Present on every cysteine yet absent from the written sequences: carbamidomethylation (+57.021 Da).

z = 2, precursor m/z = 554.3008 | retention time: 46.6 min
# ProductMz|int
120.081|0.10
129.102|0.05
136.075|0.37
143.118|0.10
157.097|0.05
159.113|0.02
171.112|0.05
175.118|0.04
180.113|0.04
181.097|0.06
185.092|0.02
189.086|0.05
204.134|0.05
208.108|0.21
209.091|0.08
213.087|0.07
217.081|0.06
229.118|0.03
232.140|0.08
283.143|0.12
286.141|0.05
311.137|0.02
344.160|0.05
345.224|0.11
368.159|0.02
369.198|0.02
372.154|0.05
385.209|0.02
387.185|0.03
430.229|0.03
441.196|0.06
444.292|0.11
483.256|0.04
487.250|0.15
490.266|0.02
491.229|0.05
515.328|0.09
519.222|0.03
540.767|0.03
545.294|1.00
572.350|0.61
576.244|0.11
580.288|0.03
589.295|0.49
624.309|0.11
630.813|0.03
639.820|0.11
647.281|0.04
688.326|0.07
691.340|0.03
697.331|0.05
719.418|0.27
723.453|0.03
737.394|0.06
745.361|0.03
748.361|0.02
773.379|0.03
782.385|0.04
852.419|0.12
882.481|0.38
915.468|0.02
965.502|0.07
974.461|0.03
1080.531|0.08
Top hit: QPYFGAVIGR (confidence 0.99)
Modifications: none | Molecular formula: C52H78N14O13 | Theoretical neutral mass: 1106.5873 Da | Share of listed intensity explained: 62% | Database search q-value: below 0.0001 | Protein's organism: Homo sapiens | Precursor neutral mass: 1106.587 Da | Order not shown by the fragments: none
Assignments: 175.118 y1, 232.140 y2, 345.224 y3, 444.292 y4, 515.328 y5, 572.350 y6, 719.418 y7, 882.481 y8, 490.266 y9^2, 208.108 b2-H2O, 209.091 b2-NH3, 372.154 b3-NH3, 519.222 b4-NH3, 576.244 b5-NH3, 647.281 b6-NH3, 745.361 b7-H2O, 915.468 b9-H2O, 545.294 parent-H2O^2, 143.118 int AV-CO, 171.112 int AV, 283.143 int YF-CO, 311.137 int YF, 368.159 int YFG, 120.081 imm. F, 136.075 imm. Y
Probable co-eluting peptide: VGIDTPDIDIHGPEGK, charge 3, m/z 554.95; its peaks: 157.097 b2, 204.134 y2, 385.209 b4, 430.229 y4, 487.250 y5, 624.309 y6, 737.394 y7, 852.419 y8, 965.502 y9, 1080.531 y10

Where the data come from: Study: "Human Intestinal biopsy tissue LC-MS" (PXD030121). Sample: Homo sapiens. Sample details: material: colon biopsy tissue; clinical group: severe ulcerative colitis; treatment: none (no infliximab history). For digestion, trypsin was used. Data were collected with HCD fragmentation on Orbitrap Exploris 480.